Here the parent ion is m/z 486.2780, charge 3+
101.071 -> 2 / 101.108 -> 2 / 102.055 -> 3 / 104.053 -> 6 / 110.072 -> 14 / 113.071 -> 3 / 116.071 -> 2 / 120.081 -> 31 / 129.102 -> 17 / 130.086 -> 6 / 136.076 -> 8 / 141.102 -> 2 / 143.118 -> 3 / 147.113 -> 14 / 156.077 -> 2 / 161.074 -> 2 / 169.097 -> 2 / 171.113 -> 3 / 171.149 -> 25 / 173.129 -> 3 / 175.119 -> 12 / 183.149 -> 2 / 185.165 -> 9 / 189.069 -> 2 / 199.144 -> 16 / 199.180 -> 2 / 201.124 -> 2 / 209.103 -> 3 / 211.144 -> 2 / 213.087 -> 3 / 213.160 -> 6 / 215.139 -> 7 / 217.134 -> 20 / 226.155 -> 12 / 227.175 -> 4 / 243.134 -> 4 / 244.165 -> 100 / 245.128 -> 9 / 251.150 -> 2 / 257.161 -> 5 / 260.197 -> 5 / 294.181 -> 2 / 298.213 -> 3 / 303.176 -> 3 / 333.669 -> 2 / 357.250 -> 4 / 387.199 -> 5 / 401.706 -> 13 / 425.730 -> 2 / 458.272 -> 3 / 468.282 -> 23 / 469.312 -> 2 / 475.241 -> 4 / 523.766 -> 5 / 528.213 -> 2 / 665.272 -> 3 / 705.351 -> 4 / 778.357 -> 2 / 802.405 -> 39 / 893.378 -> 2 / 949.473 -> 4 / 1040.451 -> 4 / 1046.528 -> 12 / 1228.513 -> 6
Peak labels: 175.119 is y1; 303.176 is y2; 705.351 is y5; 802.405 is y6; 401.706 is y6++; 949.473 is y7; 475.241 is y7++; 1046.528 is y8; 523.766 is y8++; 199.144 is b2; 298.213 is b3; 171.149 is a2; 101.071 is immonium Q; 102.055 is immonium E; 120.081 is immonium F
Top hit: VVVLPFPSK[Carboxymethyl]EQR (70%)

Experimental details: Protease used: trypsin. Spectra were acquired on Q Exactive HF-X.